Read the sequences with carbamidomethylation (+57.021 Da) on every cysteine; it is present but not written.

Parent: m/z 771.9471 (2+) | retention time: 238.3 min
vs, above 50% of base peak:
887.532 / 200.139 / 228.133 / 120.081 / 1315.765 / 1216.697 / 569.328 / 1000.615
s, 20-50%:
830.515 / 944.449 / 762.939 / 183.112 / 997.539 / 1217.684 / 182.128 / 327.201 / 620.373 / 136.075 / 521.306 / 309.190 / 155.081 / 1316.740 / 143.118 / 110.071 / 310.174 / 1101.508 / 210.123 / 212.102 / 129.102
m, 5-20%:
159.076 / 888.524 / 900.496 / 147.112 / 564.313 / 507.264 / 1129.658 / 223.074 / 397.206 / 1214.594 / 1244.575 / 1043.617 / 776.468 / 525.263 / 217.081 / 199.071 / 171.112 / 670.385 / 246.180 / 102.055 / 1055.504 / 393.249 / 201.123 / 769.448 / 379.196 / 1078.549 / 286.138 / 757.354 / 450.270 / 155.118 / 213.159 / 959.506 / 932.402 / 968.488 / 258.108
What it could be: {"QVVSELGPIVQFVK": "99%"}
Modified residues: none
Chemical formula: C72H119N17O20
Monoisotopic mass: 1541.8817 Da
Intensity explained: 60%
Protein: Metaxin-2 (MTX2, O75431)
Observed mass: 1541.880 Da
Order taken from the database: Q1-V2, P8-I9
Ion assignments: 102.055: imm. E, 120.081: imm. F, 129.102: y1-H2O, 143.118: internal LG-CO, 147.112: y1, 155.081: internal GP, 171.112: internal LG, 199.071: internal SE-H2O, 200.139: a2, 210.123: b2-H2O, 213.159: internal IV, 217.081: internal SE, 228.133: b2, 246.180: y2, 309.190: b3-H2O, 310.174: b3-NH3, 327.201: b3, 393.249: y3, 397.206: b4-NH3, 521.306: y4, 525.263: b5-H2O, 620.373: y5, 762.939: p-H2O^2, 830.515: y7, 887.532: y8, 1000.615: y9, 1129.658: y10, 1216.697: y11, 1315.765: y12

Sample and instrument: The sample comes from Homo sapiens. Recorded for this sample: fraction: 03. These are HCD spectra.